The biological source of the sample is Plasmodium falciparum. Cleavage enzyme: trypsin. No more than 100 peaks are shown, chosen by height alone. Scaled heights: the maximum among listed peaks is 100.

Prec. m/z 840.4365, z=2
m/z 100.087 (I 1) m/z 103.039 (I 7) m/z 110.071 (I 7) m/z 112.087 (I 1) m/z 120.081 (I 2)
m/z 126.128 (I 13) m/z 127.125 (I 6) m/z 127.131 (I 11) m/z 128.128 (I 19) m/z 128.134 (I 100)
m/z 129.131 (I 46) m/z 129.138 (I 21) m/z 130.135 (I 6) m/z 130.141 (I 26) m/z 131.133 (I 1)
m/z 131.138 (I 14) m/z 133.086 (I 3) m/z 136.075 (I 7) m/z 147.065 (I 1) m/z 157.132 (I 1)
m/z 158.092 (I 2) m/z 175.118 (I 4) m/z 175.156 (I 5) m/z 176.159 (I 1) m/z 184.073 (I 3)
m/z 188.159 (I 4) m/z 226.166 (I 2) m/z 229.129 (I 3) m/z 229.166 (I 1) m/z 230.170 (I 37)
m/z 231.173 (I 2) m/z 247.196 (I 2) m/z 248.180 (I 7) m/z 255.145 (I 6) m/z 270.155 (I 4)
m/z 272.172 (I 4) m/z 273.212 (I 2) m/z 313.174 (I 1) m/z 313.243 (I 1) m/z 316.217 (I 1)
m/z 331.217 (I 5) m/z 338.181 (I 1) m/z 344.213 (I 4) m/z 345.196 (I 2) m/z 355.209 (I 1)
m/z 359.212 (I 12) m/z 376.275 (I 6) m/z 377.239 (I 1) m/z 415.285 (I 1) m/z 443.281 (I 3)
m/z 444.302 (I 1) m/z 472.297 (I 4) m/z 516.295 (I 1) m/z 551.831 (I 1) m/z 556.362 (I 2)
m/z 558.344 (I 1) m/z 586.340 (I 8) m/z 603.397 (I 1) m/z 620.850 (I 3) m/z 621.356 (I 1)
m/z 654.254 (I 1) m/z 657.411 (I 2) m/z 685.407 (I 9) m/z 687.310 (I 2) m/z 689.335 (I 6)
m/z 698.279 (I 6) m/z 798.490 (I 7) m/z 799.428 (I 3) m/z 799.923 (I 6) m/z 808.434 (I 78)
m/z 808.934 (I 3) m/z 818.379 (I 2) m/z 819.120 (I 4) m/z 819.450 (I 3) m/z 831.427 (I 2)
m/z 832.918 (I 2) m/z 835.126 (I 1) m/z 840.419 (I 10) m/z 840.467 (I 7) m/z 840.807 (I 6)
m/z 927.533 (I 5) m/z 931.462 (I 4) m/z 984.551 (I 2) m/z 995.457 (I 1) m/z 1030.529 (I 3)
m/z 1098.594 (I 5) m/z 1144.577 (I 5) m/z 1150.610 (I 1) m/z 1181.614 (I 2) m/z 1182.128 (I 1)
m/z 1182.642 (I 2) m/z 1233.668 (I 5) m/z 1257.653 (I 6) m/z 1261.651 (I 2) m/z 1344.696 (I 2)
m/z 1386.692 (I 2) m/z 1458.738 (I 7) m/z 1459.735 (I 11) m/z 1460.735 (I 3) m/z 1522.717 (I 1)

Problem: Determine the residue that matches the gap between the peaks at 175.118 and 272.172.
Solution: The interval measures 97.054 and matches proline (P), residue mass 97.053.

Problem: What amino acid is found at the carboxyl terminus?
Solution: Arginine, R.

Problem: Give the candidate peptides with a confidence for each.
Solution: (tmt)-ELNVIEGNYM(ox)PR
Estimated confidence: near certain

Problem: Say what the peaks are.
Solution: 128.134 -> reporter | 808.434 -> precursor-CH4SO^2 | 129.131 -> reporter | 230.170 -> intact tag | 130.141 -> reporter | 129.138 -> reporter | 128.128 -> reporter | 131.138 -> reporter | 126.128 -> reporter | 359.212 -> b1 | 127.131 -> reporter | 685.407 -> b4 | 586.340 -> b3 | 136.075 -> imm(Y) | 798.490 -> b5 | 127.125 -> reporter | 255.145 -> y2-NH3 | 130.135 -> reporter | 689.335 -> y6-CH4SO | 1257.653 -> y11-CH4SO | 331.217 -> a1 | 927.533 -> b6 | 1233.668 -> a9 | 1098.594 -> b8 | 1144.577 -> y10-CH4SO | 931.462 -> y8-CH4SO | 272.172 -> y2 | 472.297 -> b2 | 175.118 -> y1 | 808.934 -> precursor-CH4SO^2+i | 1030.529 -> y9-CH4SO | 657.411 -> a4 | 1261.651 -> b9 | 818.379 -> y7-CH4SO | 158.092 -> y1-NH3 | 231.173 -> intact tag+i | 984.551 -> b7 | 831.427 -> precursor-H2O^2 | 1344.696 -> b10-CH4SO | 444.302 -> a2 | 995.457 -> y8 | 355.209 -> y3-CH4SO | 112.087 -> imm(R-NH3) | 558.344 -> a3 | 131.133 -> reporter

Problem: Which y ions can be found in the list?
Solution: y1, y2 and y8.

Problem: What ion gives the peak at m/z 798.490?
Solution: m/z 798.490 corresponds to b5, i.e. the first 5 residues (ELNVI), charge 1+.